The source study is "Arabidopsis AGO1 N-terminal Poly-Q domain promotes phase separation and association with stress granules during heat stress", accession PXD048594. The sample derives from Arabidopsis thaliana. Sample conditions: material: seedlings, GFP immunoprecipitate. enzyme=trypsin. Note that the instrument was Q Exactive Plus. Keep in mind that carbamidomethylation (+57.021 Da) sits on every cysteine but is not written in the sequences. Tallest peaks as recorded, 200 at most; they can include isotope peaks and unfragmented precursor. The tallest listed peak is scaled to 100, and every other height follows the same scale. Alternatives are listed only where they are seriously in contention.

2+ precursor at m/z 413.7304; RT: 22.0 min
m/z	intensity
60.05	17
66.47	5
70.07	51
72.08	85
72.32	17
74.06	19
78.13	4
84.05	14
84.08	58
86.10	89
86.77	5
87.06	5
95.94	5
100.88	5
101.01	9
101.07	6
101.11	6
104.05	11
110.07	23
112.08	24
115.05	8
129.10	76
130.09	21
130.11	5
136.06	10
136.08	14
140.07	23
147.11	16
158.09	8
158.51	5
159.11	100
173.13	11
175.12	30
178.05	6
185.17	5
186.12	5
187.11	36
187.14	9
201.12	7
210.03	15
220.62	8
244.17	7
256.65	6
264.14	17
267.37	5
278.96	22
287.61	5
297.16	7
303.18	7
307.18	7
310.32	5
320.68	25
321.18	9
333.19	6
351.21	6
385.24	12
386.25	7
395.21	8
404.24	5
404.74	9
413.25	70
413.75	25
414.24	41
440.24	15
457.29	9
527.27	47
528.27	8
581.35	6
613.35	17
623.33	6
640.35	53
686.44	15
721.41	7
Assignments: 60.05 a1; 72.08 immonium V; 84.05 immonium Q-17; 86.10 immonium L/I; 101.07 immonium Q; 110.07 immonium H; 158.09 y1-17; 159.11 a2; 173.13 internal-IS-28; 175.12 y1; 187.11 b2; 201.12 internal-IS; 264.14 y4^2; 303.18 y2; 320.68 y5^2; 321.18 y5^2 M+1; 440.24 y3; 527.27 y4; 623.33 y5-17; 640.35 y5; 721.41 y6-18
Interpretation: SVISHQR
Est. probability: 99%
Not ruled out: n/a
Modified residues: none
Formula: C34H59N13O11
Share of listed intensity explained: 45%
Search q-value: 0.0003
Residues whose order the peaks leave open: S1-V2